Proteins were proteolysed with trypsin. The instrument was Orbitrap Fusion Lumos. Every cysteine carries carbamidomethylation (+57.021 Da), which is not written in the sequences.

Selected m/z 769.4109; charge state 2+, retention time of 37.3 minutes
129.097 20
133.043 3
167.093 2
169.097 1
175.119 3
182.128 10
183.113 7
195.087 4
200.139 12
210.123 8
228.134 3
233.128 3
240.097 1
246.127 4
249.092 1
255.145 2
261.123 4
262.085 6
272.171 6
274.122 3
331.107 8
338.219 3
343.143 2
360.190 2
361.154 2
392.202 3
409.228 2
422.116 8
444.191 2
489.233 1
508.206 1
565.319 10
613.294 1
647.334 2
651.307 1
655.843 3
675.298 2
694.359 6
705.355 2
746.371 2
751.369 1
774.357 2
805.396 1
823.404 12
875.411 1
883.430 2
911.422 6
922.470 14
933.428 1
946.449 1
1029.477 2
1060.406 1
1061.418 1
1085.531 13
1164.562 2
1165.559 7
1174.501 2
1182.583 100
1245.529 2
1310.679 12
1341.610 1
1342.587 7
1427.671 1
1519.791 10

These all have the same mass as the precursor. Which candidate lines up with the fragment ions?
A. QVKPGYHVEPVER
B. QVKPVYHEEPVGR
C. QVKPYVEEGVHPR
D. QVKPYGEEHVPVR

Choice C, QVKPYVEEGVHPR. How many b and y ions match? 6 for A, 7 for B, 12 for C and 7 for D.

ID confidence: 99%
Annotation: y1 175.12 | a2 200.14 | b2-H2O 210.12 | b2 228.13 | PY-CO internal 233.13 | y2-NH3 255.15 | PY internal 261.12 | y2 272.17 | b3-H2O 338.22 | PYV internal 360.19 | y3-NH3 392.20 | y3 409.23 | PYVE internal 489.23 | y5 565.32 | y11-NH3^2+ 647.33 | y11^2+ 655.84 | PYVEEG internal 675.30 | y6 694.36 | y7-H2O 805.40 | y7 823.40 | y8 922.47 | y9 1085.53 | y10-NH3 1165.56 | y10 1182.58 | y11 1310.68